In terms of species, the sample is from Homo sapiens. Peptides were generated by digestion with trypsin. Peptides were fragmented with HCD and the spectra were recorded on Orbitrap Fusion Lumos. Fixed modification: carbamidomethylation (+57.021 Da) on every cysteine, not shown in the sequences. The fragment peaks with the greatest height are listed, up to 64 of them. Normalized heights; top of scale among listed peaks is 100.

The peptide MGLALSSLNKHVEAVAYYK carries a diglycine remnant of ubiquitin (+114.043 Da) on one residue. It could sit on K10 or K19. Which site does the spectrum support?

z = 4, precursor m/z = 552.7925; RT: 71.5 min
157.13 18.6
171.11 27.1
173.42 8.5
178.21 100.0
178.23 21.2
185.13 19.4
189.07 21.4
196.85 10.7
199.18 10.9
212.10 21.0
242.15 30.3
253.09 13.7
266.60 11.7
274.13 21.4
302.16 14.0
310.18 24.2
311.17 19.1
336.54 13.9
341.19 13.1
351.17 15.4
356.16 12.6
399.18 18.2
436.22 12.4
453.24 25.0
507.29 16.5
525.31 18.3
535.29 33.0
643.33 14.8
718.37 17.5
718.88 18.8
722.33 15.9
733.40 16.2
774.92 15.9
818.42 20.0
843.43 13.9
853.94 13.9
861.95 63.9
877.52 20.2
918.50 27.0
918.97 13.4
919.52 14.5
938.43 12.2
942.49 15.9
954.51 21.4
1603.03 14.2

K10, not K19, is consistent with y2 at 310.18, y5 at 643.33 and y8 at 942.49. site: K10 | peptide: MGLALSSLNK(gg)HVEAVAYYK.

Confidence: confident, 99%
Identified fragments:
189.07	b2
242.15	int GLA
302.16	b3
310.18	y2
643.33	y5
718.37	y11^2
774.92	y12^2
818.42	y13^2
843.43	y7
861.95	y14^2
918.50	y15^2
942.49	y8